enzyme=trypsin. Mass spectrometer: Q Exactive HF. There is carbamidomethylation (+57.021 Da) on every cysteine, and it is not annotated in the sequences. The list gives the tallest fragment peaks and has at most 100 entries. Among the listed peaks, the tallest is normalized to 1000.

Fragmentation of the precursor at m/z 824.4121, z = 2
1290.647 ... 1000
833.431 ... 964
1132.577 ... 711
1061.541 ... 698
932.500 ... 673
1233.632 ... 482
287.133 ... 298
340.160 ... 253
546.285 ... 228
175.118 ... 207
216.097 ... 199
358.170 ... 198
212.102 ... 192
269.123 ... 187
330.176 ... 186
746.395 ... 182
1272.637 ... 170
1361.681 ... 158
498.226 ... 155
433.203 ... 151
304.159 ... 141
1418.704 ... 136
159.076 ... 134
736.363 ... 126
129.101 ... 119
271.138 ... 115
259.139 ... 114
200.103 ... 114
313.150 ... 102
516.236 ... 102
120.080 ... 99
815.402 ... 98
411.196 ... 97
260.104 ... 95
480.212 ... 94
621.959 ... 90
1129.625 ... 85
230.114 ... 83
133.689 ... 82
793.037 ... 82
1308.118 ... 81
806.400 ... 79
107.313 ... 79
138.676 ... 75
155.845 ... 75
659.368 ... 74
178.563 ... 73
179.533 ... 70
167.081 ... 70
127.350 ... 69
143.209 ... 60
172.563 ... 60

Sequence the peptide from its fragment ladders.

The neutral mass of the precursor (m/z 824.4121, 2+) is 1646.810 Da.

Start at 19.018 (water plus a proton) and follow the y series from the C-terminus:
y1 175.118: +156.100 = R
y2 304.159: +129.041 = E
y3 433.203: +129.044 = E
y4 546.285: +113.082 = L/I
y5 659.368: +113.083 = L/I
y6 746.395: +87.027 = S
y7 833.431: +87.036 = S
y8 932.500: +99.069 = V
y9 1061.541: +129.041 = E
y10 1132.577: +71.036 = A
y11 1233.632: +101.055 = T
y12 1290.647: +57.015 = G
y13 1361.681: +71.034 = A
y14 1418.704: +57.023 = G
Subtract the last y ion from the whole peptide (MH+): 229.11 = a gap (could be Q + T, in either order)

b ladder as read from the N-terminus, with a proton (1.007) as the base:
b2 159.076: +158.069 = a gap (could be A + S, or G + T, in either order)
b3 230.114: +71.038 = A
b4 287.133: +57.019 = G
b5 358.170: +71.037 = A
b7 516.236: +158.066 = a gap (could be A + S, or G + T, in either order)

Putting the steps together: (158.069 Da)AGAGTAEVSSLLEER. This is not a full sequence. Read L as L or I.

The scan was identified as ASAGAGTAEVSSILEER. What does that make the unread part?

The gap of 158.069 is AS, calculated 158.069.
Total: 1646.811 Da calculated, 1646.810 Da from the precursor.

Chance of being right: 0.99
Peak identities: 1290.647 y(12), 833.431 y(7), 1132.577 y(10), 1061.541 y(9), 932.500 y(8), 1233.632 y(11), 287.133 b(4), 340.160 b(5)-18, 546.285 y(4), 175.118 y(1), 216.097 int(SAG), 358.170 b(5), 212.102 b(3)-18, 269.123 b(4)-18, 330.176 a(5), 746.395 y(6), 1272.637 y(12)-18, 1361.681 y(13), 498.226 b(7)-18, 433.203 y(3), 304.159 y(2), 1418.704 y(14), 159.076 b(2), 736.363 y(15)-18^2, 259.139 a(4), 200.103 int(AGA), 516.236 b(7), 815.402 prec-18^2, 230.114 b(3), 659.368 y(5)